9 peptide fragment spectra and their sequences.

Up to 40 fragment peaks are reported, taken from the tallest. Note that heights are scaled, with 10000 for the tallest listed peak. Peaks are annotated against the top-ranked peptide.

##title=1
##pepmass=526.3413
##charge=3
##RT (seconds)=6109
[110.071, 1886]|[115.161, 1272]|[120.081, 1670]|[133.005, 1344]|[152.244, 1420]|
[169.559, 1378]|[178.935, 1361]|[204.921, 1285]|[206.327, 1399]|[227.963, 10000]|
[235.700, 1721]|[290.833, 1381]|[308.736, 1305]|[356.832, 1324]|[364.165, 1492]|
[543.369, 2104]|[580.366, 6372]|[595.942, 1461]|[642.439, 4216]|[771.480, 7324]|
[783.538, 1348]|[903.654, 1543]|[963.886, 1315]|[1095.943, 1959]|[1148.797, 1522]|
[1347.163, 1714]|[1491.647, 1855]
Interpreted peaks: y3 +GFK(+229.16) (580.37), b3 +(+229.16)-LSL (543.37), b4 +V (642.44), b5 +E (771.48), imm(F) (120.08)
Candidate sequences: {"(+229.16)-LSLVEILGFK(+229.16)": "90%"}
Modified residues: a TMT 6/10/11-plex tag on the N-terminus and a TMT 6/10/11-plex tag on K10
Order not fixed by the main ion series: L1-L3, G8-K10

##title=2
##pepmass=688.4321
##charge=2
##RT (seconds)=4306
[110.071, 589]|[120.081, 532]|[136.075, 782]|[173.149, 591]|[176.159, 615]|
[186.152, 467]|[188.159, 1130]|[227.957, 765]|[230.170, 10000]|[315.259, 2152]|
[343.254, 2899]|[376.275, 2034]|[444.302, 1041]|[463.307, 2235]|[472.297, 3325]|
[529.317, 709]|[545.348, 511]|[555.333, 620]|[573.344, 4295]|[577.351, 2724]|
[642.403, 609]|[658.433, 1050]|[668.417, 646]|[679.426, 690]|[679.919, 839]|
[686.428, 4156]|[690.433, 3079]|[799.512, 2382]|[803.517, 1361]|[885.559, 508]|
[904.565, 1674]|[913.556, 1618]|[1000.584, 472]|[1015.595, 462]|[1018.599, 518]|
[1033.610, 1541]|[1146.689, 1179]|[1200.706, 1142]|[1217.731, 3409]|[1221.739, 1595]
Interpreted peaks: y1 +K(+229.16) (376.28), y2 +S (463.31), y3 +N (577.35), y4 +L (690.43), y5 +I (803.52), y6 +T (904.57), y7 +E (1033.61), b1 +(+229.16)-L (343.25), b2 +E (472.30), b3 +T (573.34), b4 +I (686.43), b5 +L (799.51), b6 +N (913.56), b7 +S (1000.58), y7-H2O (1015.60), b3-H2O (555.33), b4-H2O (668.42), a1 (315.26), a2 (444.30), a3 (545.35), a4 (658.43), a6 (885.56), parent-H2O^2 (679.43), parent-NH3^2 (679.92), tag ion (230.17)
Candidate sequences: {"(+229.16)-LETILNSK(+229.16)": "99%"}
Modified residues: a TMT 6/10/11-plex tag on the N-terminus and a TMT 6/10/11-plex tag on K8
Order not fixed by the main ion series: none

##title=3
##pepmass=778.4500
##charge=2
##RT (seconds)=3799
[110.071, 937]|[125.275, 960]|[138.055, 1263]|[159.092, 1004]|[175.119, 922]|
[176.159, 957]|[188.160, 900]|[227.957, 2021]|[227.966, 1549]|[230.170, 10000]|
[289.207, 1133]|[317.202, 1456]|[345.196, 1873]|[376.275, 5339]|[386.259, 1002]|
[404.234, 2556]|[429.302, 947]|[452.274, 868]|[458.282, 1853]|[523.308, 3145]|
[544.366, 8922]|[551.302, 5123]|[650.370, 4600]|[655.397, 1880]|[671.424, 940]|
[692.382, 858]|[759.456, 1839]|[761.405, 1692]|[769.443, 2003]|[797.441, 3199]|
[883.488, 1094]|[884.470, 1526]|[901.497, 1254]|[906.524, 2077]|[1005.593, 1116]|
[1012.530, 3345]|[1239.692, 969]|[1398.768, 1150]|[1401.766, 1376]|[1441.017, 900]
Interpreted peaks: y1 +K(+229.16) (376.28), y3 +PA (544.37), y5 +SQ (759.46), y6 +F (906.52), y7 +V (1005.59), y9 +SF (1239.69), b1 +(+229.16)-S (317.20), b2 +S (404.23), b3 +F (551.30), b4 +V (650.37), b5 +F (797.44), b6 +S (884.47), b7 +Q (1012.53), y2-H2O (429.30), y4-NH3 (655.40), a1 (289.21), a3 (523.31), parent-H2O^2 (769.44), tag ion (230.17)
Candidate sequences: {"(+229.16)-SSFVFSQPAK(+229.16)": "99%"}
Modified residues: a TMT 6/10/11-plex tag on the N-terminus and a TMT 6/10/11-plex tag on K10
Order not fixed by the main ion series: P8-A9

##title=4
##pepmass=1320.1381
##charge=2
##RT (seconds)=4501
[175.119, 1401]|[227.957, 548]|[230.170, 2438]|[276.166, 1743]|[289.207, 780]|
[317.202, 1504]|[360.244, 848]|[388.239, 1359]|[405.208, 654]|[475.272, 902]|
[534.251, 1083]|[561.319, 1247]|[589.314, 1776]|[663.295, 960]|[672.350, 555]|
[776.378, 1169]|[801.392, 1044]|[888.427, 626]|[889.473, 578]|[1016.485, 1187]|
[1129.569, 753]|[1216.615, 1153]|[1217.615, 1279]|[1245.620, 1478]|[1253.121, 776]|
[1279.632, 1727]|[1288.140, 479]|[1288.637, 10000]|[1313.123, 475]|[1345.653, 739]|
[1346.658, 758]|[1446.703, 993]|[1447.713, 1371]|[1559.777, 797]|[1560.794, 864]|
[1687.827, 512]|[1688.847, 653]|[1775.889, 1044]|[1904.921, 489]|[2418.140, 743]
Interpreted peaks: y1 +R (175.12), y2 +T (276.17), y3 +E (405.21), y4 +E (534.25), y5 +E (663.30), y6 +L (776.38), y10 (1216.62), y11 +E (1345.65), y12 +T (1446.70), y13 +L (1559.78), b1 +(+229.16)-S (317.20), b2 +A (388.24), b3 +S (475.27), b4 +N (589.31), b5-CH4SO (672.35), b6-CH4SO (801.39), b7-CH4SO (888.43), b8-CH4SO (1016.49), b9-CH4SO (1129.57), a1 (289.21), a2 (360.24), a4 (561.32), parent-CH4SO^2 (1288.14), tag ion (230.17), y10 M+1 (1217.62), y11 M+1 (1346.66), y12 M+1 (1447.71)
Candidate sequences: {"(+229.16)-SASNM(+15.99)ESQLTEAQQLLEEETR": "99%"}
Modified residues: a TMT 6/10/11-plex tag on the N-terminus and oxidation on M5
Order not fixed by the main ion series: M5-Q8, A12-L15

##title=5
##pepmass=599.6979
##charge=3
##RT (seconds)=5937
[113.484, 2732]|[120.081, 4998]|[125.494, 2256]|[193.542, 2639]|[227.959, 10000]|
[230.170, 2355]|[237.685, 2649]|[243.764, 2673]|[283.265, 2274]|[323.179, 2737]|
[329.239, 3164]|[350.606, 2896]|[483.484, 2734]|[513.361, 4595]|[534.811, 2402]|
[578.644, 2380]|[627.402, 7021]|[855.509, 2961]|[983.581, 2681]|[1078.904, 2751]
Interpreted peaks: b1 +(+229.16)-V (329.24), b3 +IA (513.36), b4 +N (627.40), b6 +LD (855.51), b7 +Q (983.58), tag ion (230.17)
Candidate sequences: {"(+229.16)-VIANLDQVGLVLTGR": "90%"}
Modified residues: a TMT 6/10/11-plex tag on the N-terminus
Order not fixed by the main ion series: I2-A3, L5-D6, V8-R15

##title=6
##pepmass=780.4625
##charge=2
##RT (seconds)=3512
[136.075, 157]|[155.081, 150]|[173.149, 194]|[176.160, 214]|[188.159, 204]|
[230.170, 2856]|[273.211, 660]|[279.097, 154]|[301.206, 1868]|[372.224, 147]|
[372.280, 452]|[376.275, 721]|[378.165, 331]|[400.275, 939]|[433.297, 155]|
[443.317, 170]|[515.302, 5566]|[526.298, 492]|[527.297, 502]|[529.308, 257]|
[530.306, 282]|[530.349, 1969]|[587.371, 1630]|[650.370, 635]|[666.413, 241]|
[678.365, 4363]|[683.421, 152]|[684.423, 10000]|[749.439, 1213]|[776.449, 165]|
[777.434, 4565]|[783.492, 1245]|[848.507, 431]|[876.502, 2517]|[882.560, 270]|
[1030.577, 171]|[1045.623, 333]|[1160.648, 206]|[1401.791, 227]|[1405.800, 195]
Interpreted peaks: y1 +K(+229.16) (376.28), y2 +G (433.30), y3 +P (530.35), y4 +G (587.37), y5 +P (684.42), y6 +V (783.49), y7 +V (882.56), y8 +Y (1045.62), y9 +D (1160.65), b1 +(+229.16)-A (301.21), b2 +V (400.28), b3 +D (515.30), b4 +Y (678.37), b5 +V (777.43), b6 +V (876.50), b8 +PG (1030.58), a1 (273.21), a2 (372.28), a4 (650.37), a5 (749.44), a6 (848.51), internal PG (155.08), internal DY (279.10), internal VDY (378.17), imm(Y) (136.08), tag ion (230.17)
Candidate sequences: {"(+229.16)-AVDYVVPGPGK(+229.16)": "99%"}
Modified residues: a TMT 6/10/11-plex tag on the N-terminus and a TMT 6/10/11-plex tag on K11
Order not fixed by the main ion series: none

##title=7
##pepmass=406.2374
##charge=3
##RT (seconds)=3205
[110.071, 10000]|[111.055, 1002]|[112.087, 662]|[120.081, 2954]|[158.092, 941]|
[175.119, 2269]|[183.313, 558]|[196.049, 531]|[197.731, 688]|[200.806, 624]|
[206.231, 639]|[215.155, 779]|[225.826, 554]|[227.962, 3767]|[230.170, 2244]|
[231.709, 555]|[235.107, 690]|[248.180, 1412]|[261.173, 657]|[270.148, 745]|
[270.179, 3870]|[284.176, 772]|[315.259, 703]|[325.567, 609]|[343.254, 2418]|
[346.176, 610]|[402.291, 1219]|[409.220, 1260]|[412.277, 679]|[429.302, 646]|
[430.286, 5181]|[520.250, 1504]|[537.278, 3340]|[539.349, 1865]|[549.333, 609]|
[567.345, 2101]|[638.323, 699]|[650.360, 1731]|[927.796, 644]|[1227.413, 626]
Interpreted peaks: y1 +R (175.12), y3 +SF (409.22), y4 +Q (537.28), y5 +L (650.36), b1 +(+229.16)-L (343.25), b2 +S (430.29), b3 +H (567.35), b3^2 (284.18), y1-NH3 (158.09), y4-NH3 (520.25), b2-H2O (412.28), b3-H2O (549.33), a1 (315.26), a2 (402.29), a3 (539.35), internal SF (235.11), imm(H) (110.07), imm(R-NH3) (112.09), imm(F) (120.08), tag ion (230.17)
Candidate sequences: {"(+229.16)-LSHLQSFR": "99%"}
Modified residues: a TMT 6/10/11-plex tag on the N-terminus
Order not fixed by the main ion series: S6-F7

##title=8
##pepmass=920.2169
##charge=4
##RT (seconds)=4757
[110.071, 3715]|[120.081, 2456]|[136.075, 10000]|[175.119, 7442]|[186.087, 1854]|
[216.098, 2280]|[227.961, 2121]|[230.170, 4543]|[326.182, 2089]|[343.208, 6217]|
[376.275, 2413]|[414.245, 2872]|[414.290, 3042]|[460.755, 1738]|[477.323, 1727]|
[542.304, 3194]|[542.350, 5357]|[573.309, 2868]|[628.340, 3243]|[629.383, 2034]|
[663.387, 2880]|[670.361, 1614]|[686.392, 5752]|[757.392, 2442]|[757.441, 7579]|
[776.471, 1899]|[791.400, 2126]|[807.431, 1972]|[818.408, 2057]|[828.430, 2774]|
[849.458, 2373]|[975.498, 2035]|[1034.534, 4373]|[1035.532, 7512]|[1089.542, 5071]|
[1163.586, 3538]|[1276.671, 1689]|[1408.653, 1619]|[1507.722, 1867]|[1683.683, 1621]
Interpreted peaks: y1 +R (175.12), y3 +PA (343.21), y4 +A (414.25), y6 +GA (542.30), y7 +Q (670.36), y8 +S (757.39), y9 +A (828.43), y10 +F (975.50), y11 +N (1089.54), b2 +(+229.16)-AI (414.29), b3 +Q (542.35), b4 +S (629.38), b5 +Q (757.44), b7 +YD (1035.53), b8 +Q (1163.59), b9 +L (1276.67), y3-NH3 (326.18), internal AN (186.09), internal QS (216.10), imm(F) (120.08), imm(Y) (136.08), tag ion (230.17)
Candidate sequences: {"(+229.16)-AIQSQYDQLGGSSQSINGGVANAINFASQGAAPAR": "90%"}
Modified residues: a TMT 6/10/11-plex tag on the N-terminus
Order not fixed by the main ion series: A1-I2, Y6-D7, G10-I24, G30-A31, P33-A34

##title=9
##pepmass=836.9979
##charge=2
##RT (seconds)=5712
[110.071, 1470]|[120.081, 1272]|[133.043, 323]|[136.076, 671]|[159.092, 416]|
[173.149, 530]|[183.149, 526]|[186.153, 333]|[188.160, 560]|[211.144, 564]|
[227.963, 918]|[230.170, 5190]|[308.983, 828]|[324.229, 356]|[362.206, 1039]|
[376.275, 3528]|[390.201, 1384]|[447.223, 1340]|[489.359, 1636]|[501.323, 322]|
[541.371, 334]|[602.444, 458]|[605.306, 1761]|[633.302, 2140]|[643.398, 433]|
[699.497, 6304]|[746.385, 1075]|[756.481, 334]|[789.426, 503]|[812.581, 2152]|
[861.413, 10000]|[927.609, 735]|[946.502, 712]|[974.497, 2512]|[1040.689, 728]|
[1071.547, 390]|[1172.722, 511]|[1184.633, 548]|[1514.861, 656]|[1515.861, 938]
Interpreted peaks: y1 +K(+229.16) (376.28), y2 +L (489.36), y3 +L (602.44), y4 +P (699.50), y5 +I (812.58), y6 +D (927.61), y7 +L (1040.69), b1 +(+229.16)-C(+57.02) (390.20), b2 +G (447.22), b3 +W (633.30), b4 +L (746.39), b5 +D (861.41), b6 +I (974.50), b7 +P (1071.55), b8 +L (1184.63), a1 (362.21), a3 (605.31), a6 (946.50), internal IP-CO (183.15), internal IP (211.14), internal IPL (324.23), imm(C(cam)) (133.04), imm(W) (159.09), tag ion (230.17)
Candidate sequences: {"(+229.16)-C(+57.02)GWLDIPLLK(+229.16)": "99%"}
Modified residues: a TMT 6/10/11-plex tag on the N-terminus, carbamidomethylation on C1 and a TMT 6/10/11-plex tag on K10
Order not fixed by the main ion series: none

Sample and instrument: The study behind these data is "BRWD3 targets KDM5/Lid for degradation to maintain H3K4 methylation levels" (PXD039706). The sample is from Drosophila melanogaster. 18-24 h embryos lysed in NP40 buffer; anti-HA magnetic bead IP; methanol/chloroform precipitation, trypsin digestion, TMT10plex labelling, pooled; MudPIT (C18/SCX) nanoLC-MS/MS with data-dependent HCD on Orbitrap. Sample details: material: embryos; time: 18-24 h after egg laying; extract: anti-HA immunoprecipitation; mixed conditions: BRWD3-HA IP and Oregon-R control IP, 3 replicates each. Protein cleavage by trypsin. Run on Orbitrap Fusion, fragmented with HCD.